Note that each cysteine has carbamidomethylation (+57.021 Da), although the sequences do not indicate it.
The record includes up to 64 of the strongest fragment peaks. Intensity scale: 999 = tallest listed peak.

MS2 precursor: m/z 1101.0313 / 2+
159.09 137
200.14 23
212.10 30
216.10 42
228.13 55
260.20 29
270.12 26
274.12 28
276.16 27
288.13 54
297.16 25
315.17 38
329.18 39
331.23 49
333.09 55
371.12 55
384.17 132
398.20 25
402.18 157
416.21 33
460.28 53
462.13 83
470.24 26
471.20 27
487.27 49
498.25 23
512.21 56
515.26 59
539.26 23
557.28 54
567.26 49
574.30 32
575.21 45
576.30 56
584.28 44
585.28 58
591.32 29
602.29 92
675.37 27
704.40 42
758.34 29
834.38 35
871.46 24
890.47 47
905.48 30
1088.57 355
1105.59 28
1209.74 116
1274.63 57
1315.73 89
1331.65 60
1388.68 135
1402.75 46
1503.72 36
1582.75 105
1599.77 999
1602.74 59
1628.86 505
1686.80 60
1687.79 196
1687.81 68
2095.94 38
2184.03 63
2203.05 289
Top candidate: WTNLSPNGGGEPTGELMEAIK (secure, 99%)
PTMs: none | Elemental formula: C95H149N25O33S | Theoretical neutral mass: 2200.0470 Da | Bond coverage: 14 of 20 | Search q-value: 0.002 | Protein: Superoxide dismutase (NEMVEDRAFT_v1g236349, A7RHP7) | Position in protein: 101-121 | Observed mass: 2200.048 Da | Termini: one end was not made by the enzyme
Fragment assignments:
159.09 137 imm W
200.14 23 int. NL-CO
212.10 30 int. PN
216.10 42 int. TN
228.13 55 int. NL
260.20 29 y2
270.12 26 b2-H2O
274.12 28 unknown
276.16 27 unknown
288.13 54 b2
297.16 25 int. NLS-H2O
315.17 38 int. NLS
329.18 39 int. TNL
331.23 49 y3
333.09 55 unknown
371.12 55 unknown
384.17 132 b3-H2O
398.20 25 unknown
402.18 157 b3
416.21 33 int. TNLS
460.28 53 y4
462.13 83 unknown
470.24 26 unknown
471.20 27 unknown
487.27 49 a4
498.25 23 unknown
512.21 56 int. PNGGGE
515.26 59 b4
539.26 23 unknown
557.28 54 unknown
567.26 49 unknown
574.30 32 y5-NH3
575.21 45 unknown
576.30 56 unknown
584.28 44 b5-H2O
585.28 58 unknown
591.32 29 y5
602.29 92 b5
675.37 27 unknown
704.40 42 y6
758.34 29 unknown
834.38 35 unknown
871.46 24 unknown
890.47 47 y8
905.48 30 unknown
1088.57 355 y10
1105.59 28 unknown
1209.74 116 unknown
1274.63 57 y12
1315.73 89 unknown
1331.65 60 y13
1388.68 135 y14
1402.75 46 unknown
1503.72 36 unknown
1582.75 105 y16-NH3
1599.77 999 y16
1602.74 59 unknown
1628.86 505 unknown
1686.80 60 y17
1687.79 196 unknown
1687.81 68 y17 M+1
2095.94 38 unknown
2184.03 63 unknown
2203.05 289 unknown

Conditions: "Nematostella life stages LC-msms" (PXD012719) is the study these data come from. The sample derives from Nematostella vectensis. Proteins were subjected to digestion with trypsin. MS used: Q Exactive. Processing: isotope clusters collapsed and converted to charge 1; other peaks left as measured.